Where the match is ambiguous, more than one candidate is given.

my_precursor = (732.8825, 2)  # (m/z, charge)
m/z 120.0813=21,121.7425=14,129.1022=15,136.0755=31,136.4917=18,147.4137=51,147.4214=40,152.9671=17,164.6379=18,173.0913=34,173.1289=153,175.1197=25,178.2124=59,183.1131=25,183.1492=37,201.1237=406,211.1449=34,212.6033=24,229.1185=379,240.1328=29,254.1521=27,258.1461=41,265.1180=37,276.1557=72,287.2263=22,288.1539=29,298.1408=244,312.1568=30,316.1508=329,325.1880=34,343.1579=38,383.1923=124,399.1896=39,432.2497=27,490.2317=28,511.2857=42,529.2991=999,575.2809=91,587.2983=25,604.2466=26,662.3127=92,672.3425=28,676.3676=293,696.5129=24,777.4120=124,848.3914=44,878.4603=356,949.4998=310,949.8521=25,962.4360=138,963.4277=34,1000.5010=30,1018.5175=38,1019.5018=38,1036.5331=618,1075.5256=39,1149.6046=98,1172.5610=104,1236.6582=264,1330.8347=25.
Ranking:
#1 VESLSATTFPGVEK (very strong)
Chemical formula: C65H105N15O23 | Monoisotopic mass: 1463.7508 Da | Error: -0.2 ppm | Intensity explained: 75% | Backbone bonds with an ion: 10 of 13 | Neutral mass: 1463.750 Da
Fragment annotation: [(529.2991, "y5"), (1036.5331, "y10"), (201.1237, "a2"), (229.1185, "b2"), (878.4603, "y8"), (316.1508, "b3"), (949.4998, "y9"), (676.3676, "y6"), (1236.6582, "y12"), (298.1408, "b3-H2O"), (383.1923, "internal PGVE"), (777.4120, "y7"), (276.1557, "y2"), (511.2857, "y5-H2O"), (258.1461, "y2-H2O"), (1018.5175, "y10-H2O"), (1019.5018, "y10-NH3"), (173.0913, "internal AT"), (288.1539, "a3"), (432.2497, "y4"), (254.1521, "internal PGV"), (587.2983, "b6"), (120.0813, "immonium F"), (129.1022, "y1-H2O")]

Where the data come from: The study's record names Spodoptera frugiperda and Trichoplusia ni. Conditions of this sample: strain: High Five; material: cells; extract: tryptic peptides, high pH reversed-phase prefractionated; method: MaxQuant Andromeda peak list, HCD FTMS. The sample was digested using trypsin. Processing: isotope clusters collapsed and converted to charge 1; other peaks left as measured.